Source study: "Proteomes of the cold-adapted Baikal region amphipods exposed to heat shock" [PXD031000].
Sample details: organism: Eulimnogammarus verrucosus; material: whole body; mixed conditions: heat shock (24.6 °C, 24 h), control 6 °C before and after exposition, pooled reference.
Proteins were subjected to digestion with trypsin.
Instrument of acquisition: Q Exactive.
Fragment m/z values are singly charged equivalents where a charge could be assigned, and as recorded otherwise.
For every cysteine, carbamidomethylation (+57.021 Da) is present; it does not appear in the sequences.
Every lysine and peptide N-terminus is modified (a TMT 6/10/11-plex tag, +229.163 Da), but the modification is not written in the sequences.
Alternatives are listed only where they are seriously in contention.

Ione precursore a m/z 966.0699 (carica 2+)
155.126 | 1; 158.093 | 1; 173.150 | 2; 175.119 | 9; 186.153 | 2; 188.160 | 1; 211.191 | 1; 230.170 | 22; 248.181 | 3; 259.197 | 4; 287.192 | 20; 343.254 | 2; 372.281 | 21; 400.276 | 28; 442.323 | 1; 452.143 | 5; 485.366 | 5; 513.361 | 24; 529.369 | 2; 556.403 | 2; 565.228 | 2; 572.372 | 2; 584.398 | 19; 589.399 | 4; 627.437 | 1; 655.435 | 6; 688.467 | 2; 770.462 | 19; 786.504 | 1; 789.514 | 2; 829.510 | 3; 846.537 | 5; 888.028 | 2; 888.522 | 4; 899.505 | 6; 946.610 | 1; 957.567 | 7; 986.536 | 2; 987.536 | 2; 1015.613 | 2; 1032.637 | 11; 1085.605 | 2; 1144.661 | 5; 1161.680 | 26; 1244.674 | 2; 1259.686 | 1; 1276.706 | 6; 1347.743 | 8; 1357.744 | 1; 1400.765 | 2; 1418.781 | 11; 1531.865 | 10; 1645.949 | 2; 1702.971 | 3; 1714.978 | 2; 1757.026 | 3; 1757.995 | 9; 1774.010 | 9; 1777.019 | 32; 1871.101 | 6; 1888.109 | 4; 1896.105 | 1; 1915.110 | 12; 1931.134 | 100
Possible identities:
- GILAADESVGTVGKR: high, 99%
Monoisotopic mass: 1930.1253 Da; Precursor mass error: -0.0 ppm; Matched intensity: 76%; Neutral mass: 1930.125 Da; Order not shown by the fragments: G13-K14
Assigned peaks: prec (1931.13), b(2) (400.28), y(9) (1161.68), b(3) (513.36), whole tag (230.17), a(2) (372.28), b(1) (287.19), b(6) (770.46), b(4) (584.40), y(8) (1032.64), y(12) (1418.78), y(13) (1531.87), y(1) (175.12), y(11) (1347.74), y(10) (1276.71), b(7) (899.51), b(5) (655.44), a(3) (485.37), y(6) (846.54), y(9)-NH3 (1144.66), a(1) (259.20), y(3) (589.40), y(6)-NH3 (829.51), b(14) (1757.03), y(3)-NH3 (572.37), a(4) (556.40), y(4) (688.47), b(8) iso1 (987.54), b(8) (986.54), y(5) (789.51), b(9) (1085.61), y(8)-NH3 (1015.61), y(12)-H2O (1400.77), a(5) (627.44), y(10)-NH3 (1259.69), y(1)-NH3 (158.09)